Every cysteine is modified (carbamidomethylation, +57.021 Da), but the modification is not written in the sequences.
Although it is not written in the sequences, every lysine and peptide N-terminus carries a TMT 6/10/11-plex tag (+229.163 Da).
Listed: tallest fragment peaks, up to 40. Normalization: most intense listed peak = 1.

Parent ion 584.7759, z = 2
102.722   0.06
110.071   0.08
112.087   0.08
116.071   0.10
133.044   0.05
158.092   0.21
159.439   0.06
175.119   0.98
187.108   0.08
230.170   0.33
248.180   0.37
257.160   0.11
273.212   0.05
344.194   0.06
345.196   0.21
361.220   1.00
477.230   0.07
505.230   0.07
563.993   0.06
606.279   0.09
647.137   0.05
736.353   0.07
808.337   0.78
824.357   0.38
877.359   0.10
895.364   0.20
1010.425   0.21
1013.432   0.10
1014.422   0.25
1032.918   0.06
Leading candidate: N(+0.98)CTSDSVR [99%]
Molecular formula: C42[13C]4H78N13[15N]O19S
Mass error: -1.7 ppm
Share of listed intensity explained: 76%
Cleavages seen: 6 of 7
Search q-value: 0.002
Source protein: Focal adhesion kinase 1 (PTK2, Q05397)
Organism: Homo sapiens
Precursor neutral mass: 1167.537 Da
Order not shown by the fragments: S4-D5
Fragment assignments: immonium R-NH3 112.087 | immonium C(cam) 133.044 | y1-NH3 158.092 | y1 175.119 | int. SV 187.108 | tag ion 230.170 | y2-NH3 257.160 | y3-NH3 344.194 | b1 345.196 | y3 361.220 | a2 477.230 | b2 505.230 | b3 606.279 | b5 808.337 | y7 824.357 | b6-H2O 877.359 | b6 895.364

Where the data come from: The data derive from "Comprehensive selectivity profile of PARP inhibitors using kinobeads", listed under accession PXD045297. Sample organism: Homo sapiens. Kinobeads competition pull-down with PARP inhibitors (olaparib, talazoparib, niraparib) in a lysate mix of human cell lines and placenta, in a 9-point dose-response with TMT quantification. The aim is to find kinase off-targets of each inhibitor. Recorded for this sample: material: lysate mix of HEK293, K-562, HepG2 cells and placenta; method: kinobeads pull-down, TMT labelled. Digested with trypsin.